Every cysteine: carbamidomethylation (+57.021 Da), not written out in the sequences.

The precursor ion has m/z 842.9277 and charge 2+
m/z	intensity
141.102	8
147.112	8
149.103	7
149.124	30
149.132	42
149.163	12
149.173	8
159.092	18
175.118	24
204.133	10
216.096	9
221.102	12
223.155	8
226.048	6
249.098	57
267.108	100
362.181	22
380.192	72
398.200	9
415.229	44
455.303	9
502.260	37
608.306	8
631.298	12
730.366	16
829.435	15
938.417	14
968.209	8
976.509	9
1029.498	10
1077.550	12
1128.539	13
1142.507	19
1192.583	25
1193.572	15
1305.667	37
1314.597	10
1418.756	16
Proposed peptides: {"EHIIDTFVVESPNGK": "99%"}
Matched intensity: 64% | Bonds covered: 12 of 14 | Species: Homo sapiens | Neutral mass: 1683.841 Da | Order not shown by the fragments: E1-H2, P12-N13
Peak assignments: 147.112 = y1 | 204.133 = y2 | 249.098 = b2-H2O | 267.108 = b2 | 362.181 = b3-H2O | 380.192 = b3 | 398.200 = y4-NH3 | 415.229 = y4 | 502.260 = y5 | 608.306 = b5 | 631.298 = y6 | 730.366 = y7 | 829.435 = y8 | 976.509 = y9 | 1077.550 = y10 | 1192.583 = y11 | 1305.667 = y12 | 1418.756 = y13

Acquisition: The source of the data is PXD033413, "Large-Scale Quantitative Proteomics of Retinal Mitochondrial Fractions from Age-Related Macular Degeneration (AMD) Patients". The sample under study is from Homo sapiens. Digestion enzyme: trypsin. Acquired on Orbitrap Fusion Lumos.